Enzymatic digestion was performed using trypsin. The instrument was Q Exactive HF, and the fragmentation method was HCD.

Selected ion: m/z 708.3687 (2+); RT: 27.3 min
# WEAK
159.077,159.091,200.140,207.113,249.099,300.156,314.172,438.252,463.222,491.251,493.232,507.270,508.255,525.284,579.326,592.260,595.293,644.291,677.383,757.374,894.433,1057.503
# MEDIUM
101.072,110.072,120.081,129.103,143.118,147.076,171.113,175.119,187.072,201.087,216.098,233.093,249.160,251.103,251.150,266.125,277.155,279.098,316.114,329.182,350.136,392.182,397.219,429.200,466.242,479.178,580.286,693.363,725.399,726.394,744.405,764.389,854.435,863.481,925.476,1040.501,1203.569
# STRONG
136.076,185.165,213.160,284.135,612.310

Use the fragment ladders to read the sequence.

Precursor m/z 708.3687, charge 2+, neutral mass 1414.723 Da.

y ladder from the C-terminus, baseline water + proton = 19.018:
y1 147.076: +128.058 = Q
y2 284.135: +137.059 = H
y3 397.219: +113.084 = L/I
y4 525.284: +128.065 = Q
y5 612.310: +87.026 = S
y6 725.399: +113.089 = L/I
y7 854.435: +129.036 = E
y8 925.476: +71.041 = A
y9 1040.501: +115.025 = D
y10 1203.569: +163.068 = Y
MH+ - last y ion: 212.16 = tentatively L/I + V, order unknown

In the b series, reading runs from the N-terminus and begins at a proton (1.007):
b2 213.160: +212.153 = tentatively L/I + V, order unknown
b4 491.251: +278.091 = tentatively D + Y, or F + M, or M + M(+15.99), order unknown

Sequence with mass gaps: (212.153 Da)YDAELSQLHQ. I and L are not distinguished.

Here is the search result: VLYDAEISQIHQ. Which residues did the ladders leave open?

212.153: VL, 212.152 by calculation
The whole peptide comes to 1414.709 Da, against 1414.723 measured.

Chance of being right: 0.90
Identified fragments:
ion	m/z
a2+	185.165
imm. Y	136.076
y2+	284.135
b2+	213.160
y5+	612.310
int. YD	279.098
imm. H	110.072
y6+	725.399
y10+	1203.569
y8+	925.476
y3+	397.219
y9+	1040.501
int. YDA	350.136
y7+	854.435
int. DAE	316.114
y1+	147.076
int. SQIH	466.242
int. LY-CO	249.160
int. IH	251.150
int. YD-CO	251.103
int. LYD	392.182
int. YDAE	479.178
int. DAEI	429.200
imm. Q	101.072
int. AE	201.087
int. ISQ	329.182
y2-H2O+	266.125
int. LY	277.155
int. DA	187.072
int. SQ	216.098
y4-H2O+	507.270
y4+	525.284
int. DA-CO	159.077
b4+	491.251
int. LYDA	463.222
int. AEI	314.172
y4-NH3+	508.255